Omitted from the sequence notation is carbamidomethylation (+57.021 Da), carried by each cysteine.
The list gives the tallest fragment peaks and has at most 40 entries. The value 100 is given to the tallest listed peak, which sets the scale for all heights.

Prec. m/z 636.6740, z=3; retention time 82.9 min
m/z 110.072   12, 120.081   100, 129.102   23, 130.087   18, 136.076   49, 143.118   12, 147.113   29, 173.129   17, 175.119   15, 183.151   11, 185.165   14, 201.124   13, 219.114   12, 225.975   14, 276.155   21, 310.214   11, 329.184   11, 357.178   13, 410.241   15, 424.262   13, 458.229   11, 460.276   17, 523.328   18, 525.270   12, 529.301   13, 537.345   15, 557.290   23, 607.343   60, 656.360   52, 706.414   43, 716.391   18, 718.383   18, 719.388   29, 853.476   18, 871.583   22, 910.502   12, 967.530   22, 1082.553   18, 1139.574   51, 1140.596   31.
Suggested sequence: LSAGEVVIGDGGFVFALEK [99%]
Molecular formula: C88H138N20O27; Precursor error: -2.0 ppm; Share of listed intensity explained: 65%; Backbone bonds with an ion: 15 of 18; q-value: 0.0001; Neutral mass: 1907.000 Da; Stretches of unproven order: L1-S2, A3-G4, A16-L17
Interpreted peaks:
120.08 immonium F
129.10 y(1)-H2O
130.09 y(1)-NH3
147.11 y(1)
173.13 a(2)
201.12 b(2)
219.11 internal FA
276.16 y(2)
329.18 b(4)
357.18 internal AGEV
458.23 b(5)
460.28 y(4)
529.30 a(6)
557.29 b(6)
607.34 y(5)
656.36 b(7)
706.41 y(6)
853.48 y(7)
910.50 y(8)
967.53 y(9)
1082.55 y(10)
1139.57 y(11)

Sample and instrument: Source species: Scophthalmus maximus. Recorded for this sample: material: liver lipid droplets; time: 48 hours post-injection; treatment: PBS injection (control). The proteins were cleaved with trypsin. Spectra were recorded on Q Exactive HF using HCD fragmentation.